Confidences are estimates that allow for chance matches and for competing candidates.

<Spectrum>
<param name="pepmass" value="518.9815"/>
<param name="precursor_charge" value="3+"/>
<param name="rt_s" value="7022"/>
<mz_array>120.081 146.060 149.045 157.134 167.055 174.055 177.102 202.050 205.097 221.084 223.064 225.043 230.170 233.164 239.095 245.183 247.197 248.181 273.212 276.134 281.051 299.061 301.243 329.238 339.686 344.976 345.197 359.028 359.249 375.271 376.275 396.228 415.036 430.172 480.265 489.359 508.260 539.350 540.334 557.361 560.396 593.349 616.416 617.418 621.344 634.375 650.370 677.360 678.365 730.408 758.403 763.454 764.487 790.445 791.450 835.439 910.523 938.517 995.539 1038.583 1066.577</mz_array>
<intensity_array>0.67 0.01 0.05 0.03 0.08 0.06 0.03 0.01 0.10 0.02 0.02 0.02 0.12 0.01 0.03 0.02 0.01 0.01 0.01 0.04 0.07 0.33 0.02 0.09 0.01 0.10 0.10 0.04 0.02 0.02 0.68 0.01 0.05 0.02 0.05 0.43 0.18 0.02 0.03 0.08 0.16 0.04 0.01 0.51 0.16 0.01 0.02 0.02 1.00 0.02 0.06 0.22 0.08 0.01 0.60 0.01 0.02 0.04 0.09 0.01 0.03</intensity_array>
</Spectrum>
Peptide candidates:
1. [TMT6plex]-DYLGLFGAIK[TMT6plex] | 99%
Mods: a TMT 6/10/11-plex tag on the N-terminus and a TMT 6/10/11-plex tag on K10 | Molecular formula: C69[13C]8H121N13[15N]2O18 | Calculated monoisotopic mass: 1553.9223 Da | Error: +0.2 ppm | Bonds covered: 9 of 9 | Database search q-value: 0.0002 | Protein: RE32163p (Snx1, Q8MS29) | Location: 334-343 | Neutral mass: 1553.923 Da | Order not fixed by the main ion series: none
Explained peaks: 678.365 is b4; 376.275 is y1; 120.081 is Imm-F; 791.450 is b5; 617.418 is y4; 489.359 is y2; 763.454 is a5; 508.260 is b2; 560.396 is y3; 621.344 is b3; 230.170 is intact tag; 205.097 is internal FG; 345.197 is b1; 995.539 is b7; 764.487 is y5; 480.265 is a2; 276.134 is internal FGA; 593.349 is a3; 938.517 is b6; 1066.577 is b8; 177.102 is internal FG-CO; 245.183 is y2^2; 910.523 is a6; 650.370 is a4; 359.249 is y1-NH3; 1038.583 is a8

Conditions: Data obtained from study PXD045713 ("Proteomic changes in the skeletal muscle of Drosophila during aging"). The sample is from Drosophila melanogaster. Recorded for this sample: run type: fraction series; strain: w1118; material: thorax (skeletal muscle), male; mixed conditions: age 1 week and 8 weeks; fraction: 15. The protein sample was treated with trypsin for digestion. MS/MS on Orbitrap Fusion, fragmentation by HCD.